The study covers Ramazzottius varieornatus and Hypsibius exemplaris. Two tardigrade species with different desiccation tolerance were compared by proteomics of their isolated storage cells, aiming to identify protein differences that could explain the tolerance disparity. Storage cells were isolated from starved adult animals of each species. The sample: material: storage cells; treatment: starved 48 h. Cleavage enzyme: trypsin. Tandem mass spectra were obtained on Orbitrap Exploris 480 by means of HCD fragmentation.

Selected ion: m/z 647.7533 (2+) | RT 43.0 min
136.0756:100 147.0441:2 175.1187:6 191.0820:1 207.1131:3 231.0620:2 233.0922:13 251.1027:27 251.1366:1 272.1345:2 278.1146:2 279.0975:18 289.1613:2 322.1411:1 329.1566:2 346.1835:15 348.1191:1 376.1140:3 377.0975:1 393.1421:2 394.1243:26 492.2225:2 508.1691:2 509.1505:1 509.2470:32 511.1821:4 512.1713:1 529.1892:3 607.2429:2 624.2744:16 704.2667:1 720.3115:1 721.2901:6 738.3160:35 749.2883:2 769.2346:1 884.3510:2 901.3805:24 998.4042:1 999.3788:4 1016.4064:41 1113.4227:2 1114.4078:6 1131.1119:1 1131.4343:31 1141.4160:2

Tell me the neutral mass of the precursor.
Mass (neutral) 1293.492 Da, computed as (m/z − 1.00728) × 2.

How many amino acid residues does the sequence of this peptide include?
The peptide is 10 residues long.

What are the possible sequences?
YDDYNDYGNR
Certainty: 99%

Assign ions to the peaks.
- 136.0756: imm Y
- 175.1187: y1
- 231.0620: internal-DD
- 251.1027: a2
- 272.1345: y2-17
- 278.1146: internal-YN
- 279.0975: b2
- 289.1613: y2
- 329.1566: y3-17
- 346.1835: y3
- 376.1140: b3-18
- 393.1421: internal-DYN
- 394.1243: b3
- 492.2225: y4-17
- 508.1691: internal-DDYN
- 509.2470: y4
- 607.2429: y5-17
- 624.2744: y5
- 720.3115: y6-18
- 721.2901: y6-17
- 738.3160: y6
- 769.2346: b6-17
- 884.3510: y7-17
- 901.3805: y7
- 998.4042: y8-18
- 999.3788: y8-17
- 1016.4064: y8
- 1113.4227: y9-18
- 1114.4078: y9-17
- 1131.4343: y9

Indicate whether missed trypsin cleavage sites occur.
Missed sites: 0.